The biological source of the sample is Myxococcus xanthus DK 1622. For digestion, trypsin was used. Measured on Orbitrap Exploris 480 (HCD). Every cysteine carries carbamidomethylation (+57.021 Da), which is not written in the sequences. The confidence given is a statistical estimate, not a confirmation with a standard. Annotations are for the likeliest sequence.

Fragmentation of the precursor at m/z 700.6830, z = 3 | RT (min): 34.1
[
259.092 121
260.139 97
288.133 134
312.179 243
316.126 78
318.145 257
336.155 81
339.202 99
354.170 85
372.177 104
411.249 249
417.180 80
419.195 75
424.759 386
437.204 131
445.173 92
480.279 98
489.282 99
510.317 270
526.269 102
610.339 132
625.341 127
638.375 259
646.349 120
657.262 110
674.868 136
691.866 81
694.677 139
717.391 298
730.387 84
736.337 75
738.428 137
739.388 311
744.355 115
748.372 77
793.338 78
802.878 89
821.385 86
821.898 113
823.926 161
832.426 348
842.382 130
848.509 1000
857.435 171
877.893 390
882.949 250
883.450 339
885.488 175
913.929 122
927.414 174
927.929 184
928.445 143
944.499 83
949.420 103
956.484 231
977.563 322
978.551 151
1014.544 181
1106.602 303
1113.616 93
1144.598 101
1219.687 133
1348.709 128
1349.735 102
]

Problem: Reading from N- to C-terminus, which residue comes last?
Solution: It is arginine (R).

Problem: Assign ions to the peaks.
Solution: {"internal EE": 259.092, "internal TW-CO": 260.139, "internal TW": 288.133, "y2": 312.179, "b3-H2O": 318.145, "b3": 336.155, "internal PLQ": 339.202, "internal EEL": 372.177, "y3": 411.249, "internal TWE": 417.180, "b4-H2O": 419.195, "y7(2+)": 424.759, "b4": 437.204, "internal WEE": 445.173, "y8-H2O(2+)": 480.279, "y8(2+)": 489.282, "y4": 510.317, "y10(2+)": 610.339, "y5": 638.375, "y11(2+)": 674.868, "precursor-H2O(3+)": 694.677, "y12-H2O(2+)": 730.387, "y12(2+)": 739.388, "y13-NH3(2+)": 823.926, "y13(2+)": 832.426, "y7": 848.509, "y14(2+)": 882.949, "y14(2+) iso1": 883.450, "y15(2+)": 956.484, "y8": 977.563, "y9": 1106.602, "y10": 1219.687, "y11": 1348.709}

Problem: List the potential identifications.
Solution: TSFTWEELEEPLQVVHR, high

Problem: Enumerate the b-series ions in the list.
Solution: b3 and b4.